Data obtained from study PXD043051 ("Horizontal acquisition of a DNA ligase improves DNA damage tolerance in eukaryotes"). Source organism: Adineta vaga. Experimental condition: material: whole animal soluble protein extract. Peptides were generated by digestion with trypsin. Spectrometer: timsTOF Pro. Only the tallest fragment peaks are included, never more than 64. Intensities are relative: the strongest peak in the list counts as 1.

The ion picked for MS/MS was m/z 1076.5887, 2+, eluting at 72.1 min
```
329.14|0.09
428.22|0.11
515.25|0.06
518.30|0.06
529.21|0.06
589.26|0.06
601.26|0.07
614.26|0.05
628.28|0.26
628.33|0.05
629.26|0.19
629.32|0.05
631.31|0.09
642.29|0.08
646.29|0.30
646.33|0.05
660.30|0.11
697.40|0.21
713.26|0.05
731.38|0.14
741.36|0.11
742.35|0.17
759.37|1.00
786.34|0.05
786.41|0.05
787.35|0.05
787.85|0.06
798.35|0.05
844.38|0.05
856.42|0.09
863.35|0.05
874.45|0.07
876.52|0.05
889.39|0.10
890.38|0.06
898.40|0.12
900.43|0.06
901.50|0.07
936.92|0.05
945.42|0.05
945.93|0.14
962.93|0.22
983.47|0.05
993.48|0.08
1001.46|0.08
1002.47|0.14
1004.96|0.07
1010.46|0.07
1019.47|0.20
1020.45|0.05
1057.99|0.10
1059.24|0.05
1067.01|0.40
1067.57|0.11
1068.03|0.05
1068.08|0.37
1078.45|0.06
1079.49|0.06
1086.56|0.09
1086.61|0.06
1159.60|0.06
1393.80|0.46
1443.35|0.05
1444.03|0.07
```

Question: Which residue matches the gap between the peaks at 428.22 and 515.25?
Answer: A difference of 87.03 is observed; it matches serine (S), residue mass 87.03.

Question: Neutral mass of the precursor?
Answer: Neutral mass: 2151.163 Da; formula: (m/z − 1.00728) × 2.

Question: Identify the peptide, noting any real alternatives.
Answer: QEAVSMIPPLVLDIQPHHK
Conf.: near certain, 99%

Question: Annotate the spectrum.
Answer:
- 329.14: b3
- 428.22: b4
- 515.25: b5
- 628.28: b6-H2O
- 629.26: b6-NH3
- 629.32: y5-NH3
- 646.29: b6
- 697.40: y12 2+
- 731.38: a7
- 741.36: b7-H2O
- 742.35: b7-NH3
- 759.37: b7
- 856.42: b8
- 874.45: y7
- 1067.57: p-H2O 2+
- 1068.08: p-NH3 2+
- 1086.61: y9
- 1393.80: y12

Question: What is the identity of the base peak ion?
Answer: The signal at m/z 759.37 is annotated b7: the first 7 residues (QEAVSMI), charge 1+.

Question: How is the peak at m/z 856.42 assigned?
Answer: The peak at m/z 856.42 is the ion b8, which here means the first 8 residues (QEAVSMIP), charge 1+.

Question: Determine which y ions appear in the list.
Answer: y7, y9 and y12.